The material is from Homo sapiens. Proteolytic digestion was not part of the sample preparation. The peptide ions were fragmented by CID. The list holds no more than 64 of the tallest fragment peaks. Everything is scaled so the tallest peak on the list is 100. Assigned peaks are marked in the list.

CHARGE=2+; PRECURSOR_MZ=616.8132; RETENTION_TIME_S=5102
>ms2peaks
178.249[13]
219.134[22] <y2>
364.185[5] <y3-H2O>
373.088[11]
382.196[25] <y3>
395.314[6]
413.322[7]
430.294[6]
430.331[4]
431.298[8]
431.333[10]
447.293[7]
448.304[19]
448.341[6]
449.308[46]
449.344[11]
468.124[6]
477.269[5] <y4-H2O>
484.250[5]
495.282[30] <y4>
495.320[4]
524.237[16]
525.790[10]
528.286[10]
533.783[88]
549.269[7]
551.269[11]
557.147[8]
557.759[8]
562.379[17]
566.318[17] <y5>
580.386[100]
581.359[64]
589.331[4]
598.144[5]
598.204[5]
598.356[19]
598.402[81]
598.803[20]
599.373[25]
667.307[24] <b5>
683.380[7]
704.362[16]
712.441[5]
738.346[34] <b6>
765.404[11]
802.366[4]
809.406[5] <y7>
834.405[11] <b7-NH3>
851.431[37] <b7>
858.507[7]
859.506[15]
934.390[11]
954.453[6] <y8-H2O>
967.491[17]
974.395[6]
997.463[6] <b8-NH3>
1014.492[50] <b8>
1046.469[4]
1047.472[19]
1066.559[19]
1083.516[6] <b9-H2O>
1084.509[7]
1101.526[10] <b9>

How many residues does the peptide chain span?
It contains 10 residues.

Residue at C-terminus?
Leucine or isoleucine, i.e. L/I.

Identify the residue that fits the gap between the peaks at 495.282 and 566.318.
The interval measures 71.036 and matches alanine (A), residue mass 71.037.

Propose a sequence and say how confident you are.
FLYNEALYSL
P(correct): 0.99

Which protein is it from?
BBSome complex member BBS1 (BBS1, Q8NFJ9), residues 521 to 530.

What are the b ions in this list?
b5, b6, b7, b8 and b9.

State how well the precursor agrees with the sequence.
Theory gives m/z 616.8135; the error is then -0.5 ppm.